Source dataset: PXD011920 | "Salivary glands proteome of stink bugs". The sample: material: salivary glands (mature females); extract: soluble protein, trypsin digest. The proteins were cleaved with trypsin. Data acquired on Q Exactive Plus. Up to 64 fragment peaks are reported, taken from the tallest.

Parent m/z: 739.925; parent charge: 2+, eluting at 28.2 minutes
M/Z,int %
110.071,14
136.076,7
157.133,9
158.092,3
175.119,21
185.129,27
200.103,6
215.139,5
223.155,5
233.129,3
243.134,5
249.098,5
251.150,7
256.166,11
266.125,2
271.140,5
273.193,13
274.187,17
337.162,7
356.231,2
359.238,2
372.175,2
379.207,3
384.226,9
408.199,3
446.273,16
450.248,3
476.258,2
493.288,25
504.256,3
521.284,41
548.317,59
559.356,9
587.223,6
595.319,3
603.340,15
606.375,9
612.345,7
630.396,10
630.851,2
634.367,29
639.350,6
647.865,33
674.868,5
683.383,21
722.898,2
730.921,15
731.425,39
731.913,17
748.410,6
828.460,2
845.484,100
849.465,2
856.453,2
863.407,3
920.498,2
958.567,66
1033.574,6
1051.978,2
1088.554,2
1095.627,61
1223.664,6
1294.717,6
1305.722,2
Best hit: IAAQHLNTAISALR (very strong, 99%)
Theoretical neutral mass: 1477.8365 Da | Intensity explained: 83% | Order not fixed by the main ion series: A12-L13
Assigned peaks: 110.07 [H immonium] | 157.13 [a2] | 158.09 [y1-NH3] | 175.12 [y1] | 185.13 [b2] | 200.10 [AQ internal] | 223.16 [HL-CO internal] | 251.15 [HL internal] | 256.17 [b3] | 266.13 [QH internal] | 271.14 [AAQ internal] | 337.16 [AQH internal] | 356.23 [a4] | 359.24 [y3] | 379.21 [QHL internal] | 384.23 [b4] | 408.20 [AAQH internal] | 446.27 [y4] | 450.25 [AQHL internal] | 493.29 [a5] | 504.26 [b5-NH3] | 521.28 [b5] | 548.32 [y10^2] | 559.36 [y5] | 603.34 [y11-H2O^2] | 606.38 [a6] | 612.35 [y11^2] | 630.40 [y6] | 634.37 [b6] | 639.35 [y12-NH3^2] | 647.87 [y12^2] | 674.87 [y13-NH3^2] | 683.38 [y13^2] | 730.92 [p-H2O^2] | 748.41 [b7] | 828.46 [y8-NH3] | 845.48 [y8] | 849.47 [b8] | 920.50 [b9] | 958.57 [y9] | 1033.57 [b10] | 1095.63 [y10] | 1294.72 [y12]